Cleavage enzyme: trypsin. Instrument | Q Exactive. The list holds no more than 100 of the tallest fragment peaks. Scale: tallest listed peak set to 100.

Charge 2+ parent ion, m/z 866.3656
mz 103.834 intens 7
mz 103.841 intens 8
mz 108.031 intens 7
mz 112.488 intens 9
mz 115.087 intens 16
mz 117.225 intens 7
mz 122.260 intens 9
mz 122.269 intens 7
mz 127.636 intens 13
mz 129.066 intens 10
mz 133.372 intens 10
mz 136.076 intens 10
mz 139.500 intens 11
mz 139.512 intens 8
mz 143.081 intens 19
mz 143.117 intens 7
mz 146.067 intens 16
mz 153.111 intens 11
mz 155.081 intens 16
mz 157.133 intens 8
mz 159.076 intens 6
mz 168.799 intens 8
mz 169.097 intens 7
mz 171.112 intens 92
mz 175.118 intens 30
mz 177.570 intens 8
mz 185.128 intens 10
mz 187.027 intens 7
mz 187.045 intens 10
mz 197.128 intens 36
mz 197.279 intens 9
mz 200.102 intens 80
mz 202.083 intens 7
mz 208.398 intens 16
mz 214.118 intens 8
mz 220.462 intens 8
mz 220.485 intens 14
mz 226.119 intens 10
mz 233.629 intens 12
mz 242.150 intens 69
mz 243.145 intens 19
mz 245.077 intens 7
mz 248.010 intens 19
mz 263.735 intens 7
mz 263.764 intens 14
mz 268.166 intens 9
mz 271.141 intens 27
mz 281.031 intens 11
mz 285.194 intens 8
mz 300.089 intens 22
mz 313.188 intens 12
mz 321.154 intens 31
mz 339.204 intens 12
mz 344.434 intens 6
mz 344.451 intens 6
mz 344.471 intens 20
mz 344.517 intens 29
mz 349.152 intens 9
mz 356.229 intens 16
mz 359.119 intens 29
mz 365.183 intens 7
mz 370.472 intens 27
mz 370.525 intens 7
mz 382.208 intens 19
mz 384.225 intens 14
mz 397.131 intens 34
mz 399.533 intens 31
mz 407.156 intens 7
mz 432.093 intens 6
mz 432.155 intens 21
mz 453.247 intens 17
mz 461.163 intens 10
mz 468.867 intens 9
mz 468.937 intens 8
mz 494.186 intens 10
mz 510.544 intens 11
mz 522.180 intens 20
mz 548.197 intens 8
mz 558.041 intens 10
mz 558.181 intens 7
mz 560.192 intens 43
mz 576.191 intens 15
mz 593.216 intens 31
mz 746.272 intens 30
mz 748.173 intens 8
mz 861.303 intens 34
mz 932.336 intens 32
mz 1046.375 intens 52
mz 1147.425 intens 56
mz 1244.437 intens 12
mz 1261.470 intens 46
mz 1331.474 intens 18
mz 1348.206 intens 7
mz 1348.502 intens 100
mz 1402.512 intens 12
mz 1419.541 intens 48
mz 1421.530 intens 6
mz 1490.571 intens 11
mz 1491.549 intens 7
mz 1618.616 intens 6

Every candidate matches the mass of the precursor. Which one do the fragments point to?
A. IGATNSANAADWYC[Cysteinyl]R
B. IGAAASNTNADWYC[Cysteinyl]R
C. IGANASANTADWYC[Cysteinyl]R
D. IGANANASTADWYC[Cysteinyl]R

IGAAASNTNADWYC[Cysteinyl]R, choice B.

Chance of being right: 0.90
Fragment annotation: y(10) = 1348.502 | b(2) = 171.112 | internal GAA = 200.102 | b(3) = 242.150 | y(8) = 1147.425 | y(7) = 1046.375 | y(11) = 1419.541 | y(9) = 1261.470 | y(3) = 560.192 | y(2) = 397.131 | y(5) = 861.303 | y(6) = 932.336 | y(1) = 175.118 | y(4) = 746.272 | internal GAAA = 271.141 | internal AA = 143.081 | y(10)-NH3 = 1331.474 | b(6)-H2O = 453.247 | a(5) = 356.229 | internal AA-CO = 115.087 | b(5) = 384.225 | y(11)-NH3 = 1402.512 | b(4) = 313.188 | y(9)-NH3 = 1244.437 | y(12) = 1490.571 | immonium Y = 136.076 | internal GA = 129.066 | internal AAA = 214.118 | a(2) = 143.117 | internal SN = 202.083 | internal AS = 159.076 | y(14) = 1618.616